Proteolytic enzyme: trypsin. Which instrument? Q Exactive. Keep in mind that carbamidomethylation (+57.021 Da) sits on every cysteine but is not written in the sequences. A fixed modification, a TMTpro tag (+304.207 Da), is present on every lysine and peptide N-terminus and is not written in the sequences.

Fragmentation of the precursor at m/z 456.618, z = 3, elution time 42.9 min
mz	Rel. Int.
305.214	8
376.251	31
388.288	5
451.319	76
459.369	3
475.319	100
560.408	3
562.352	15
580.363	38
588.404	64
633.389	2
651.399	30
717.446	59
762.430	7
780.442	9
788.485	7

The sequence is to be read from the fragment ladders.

Precursor (3+) at m/z 456.618: neutral mass 1366.832 Da.

The y ladder begins at 19.018 (water plus a proton) and is read from the C-terminus:
y1 451.319: +432.301 = K(+304.21)
y2 580.363: +129.044 = E
y3 651.399: +71.036 = A
y4 780.442: +129.043 = E
Taking the last y ion from MH+ leaves 587.40 = a gap, left open

b ions: N-terminus first, starting mass one proton (1.007):
b1 376.251: +375.244 = A with the terminal +304.21
b2 475.319: +99.068 = V
b3 588.404: +113.085 = L/I
b4 717.446: +129.042 = E
b5 788.485: +71.039 = A
Step from the last b ion to MH+ less water: 561.34 = a gap that fits E + K(+304.21) (order open)

Peptide match AVIEAEK; calc. mass 1366.832 Da. The mass differences alone cannot distinguish L from I.

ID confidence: confident, 99%
Fragment annotation:
m/z 475.32: b2
m/z 451.32: y1
m/z 588.40: b3
m/z 717.45: b4
m/z 580.36: y2
m/z 376.25: b1
m/z 651.40: y3
m/z 562.35: y2-H2O
m/z 780.44: y4
m/z 305.21: whole tag
m/z 788.49: b5
m/z 762.43: y4-H2O
m/z 560.41: a3
m/z 633.39: y3-H2O